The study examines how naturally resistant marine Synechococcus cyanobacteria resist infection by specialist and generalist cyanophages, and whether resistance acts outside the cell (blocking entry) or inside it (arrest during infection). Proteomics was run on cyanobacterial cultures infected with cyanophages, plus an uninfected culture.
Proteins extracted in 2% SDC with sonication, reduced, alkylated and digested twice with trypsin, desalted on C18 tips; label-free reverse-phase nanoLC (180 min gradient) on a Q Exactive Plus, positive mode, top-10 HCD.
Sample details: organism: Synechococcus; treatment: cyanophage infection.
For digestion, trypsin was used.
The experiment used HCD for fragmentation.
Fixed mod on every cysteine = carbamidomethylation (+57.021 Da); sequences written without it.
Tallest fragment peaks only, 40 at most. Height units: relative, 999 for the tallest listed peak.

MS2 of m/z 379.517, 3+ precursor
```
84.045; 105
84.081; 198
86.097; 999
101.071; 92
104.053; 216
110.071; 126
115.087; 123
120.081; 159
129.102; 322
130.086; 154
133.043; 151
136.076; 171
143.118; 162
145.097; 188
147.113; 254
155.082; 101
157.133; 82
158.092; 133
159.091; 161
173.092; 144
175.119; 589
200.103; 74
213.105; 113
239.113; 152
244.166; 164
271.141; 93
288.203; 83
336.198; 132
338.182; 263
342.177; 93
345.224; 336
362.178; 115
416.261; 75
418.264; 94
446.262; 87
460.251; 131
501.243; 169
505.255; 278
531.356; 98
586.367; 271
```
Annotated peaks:
y1: 175.12
y2: 288.20
y3: 345.22
y4: 505.26
b2: 239.11
b3: 338.18
b4: 501.24
y1-NH3: 158.09
imm(L/I): 86.10
imm(M): 104.05
imm(H): 110.07
imm(C(cam)): 133.04
imm(Y): 136.08
Ranking:
#1 THVYMCGLR	very strong, 99%
Mods: only the fixed ones
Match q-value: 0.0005
Neutral mass: 1135.529 Da